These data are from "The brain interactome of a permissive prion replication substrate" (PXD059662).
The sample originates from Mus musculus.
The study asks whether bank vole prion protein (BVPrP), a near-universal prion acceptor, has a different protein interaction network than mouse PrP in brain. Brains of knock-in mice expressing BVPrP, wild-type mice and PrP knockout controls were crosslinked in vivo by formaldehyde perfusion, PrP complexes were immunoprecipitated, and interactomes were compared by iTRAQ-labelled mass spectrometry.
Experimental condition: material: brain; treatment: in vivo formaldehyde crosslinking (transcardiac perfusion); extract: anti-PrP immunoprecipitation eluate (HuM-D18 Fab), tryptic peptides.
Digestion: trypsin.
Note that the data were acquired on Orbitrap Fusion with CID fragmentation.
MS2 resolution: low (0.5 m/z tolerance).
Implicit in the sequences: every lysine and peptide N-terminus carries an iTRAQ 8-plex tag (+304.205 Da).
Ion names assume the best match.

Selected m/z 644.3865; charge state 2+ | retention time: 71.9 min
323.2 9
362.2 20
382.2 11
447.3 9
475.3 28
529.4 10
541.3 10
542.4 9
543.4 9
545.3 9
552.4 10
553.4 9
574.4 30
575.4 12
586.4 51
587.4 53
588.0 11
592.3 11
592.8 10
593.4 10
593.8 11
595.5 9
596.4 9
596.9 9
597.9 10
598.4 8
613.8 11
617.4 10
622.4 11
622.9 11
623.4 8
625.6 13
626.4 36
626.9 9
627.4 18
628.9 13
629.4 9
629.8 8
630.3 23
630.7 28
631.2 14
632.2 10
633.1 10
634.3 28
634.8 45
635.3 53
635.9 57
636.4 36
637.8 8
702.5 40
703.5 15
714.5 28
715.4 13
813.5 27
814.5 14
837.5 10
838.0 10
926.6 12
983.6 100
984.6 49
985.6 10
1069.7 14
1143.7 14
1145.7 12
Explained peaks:
362.2  b1
447.3  a2
475.3  b2
574.4  b3
575.4  b3 M+1
586.4  y6
635.3  prec-H2O^2
702.5  b4
703.5  b4 M+1
714.5  y7
715.4  y7 M+1
813.5  y8
814.5  y8 M+1
926.6  y9
What it could be:
  GLVQPGGSLR - 50%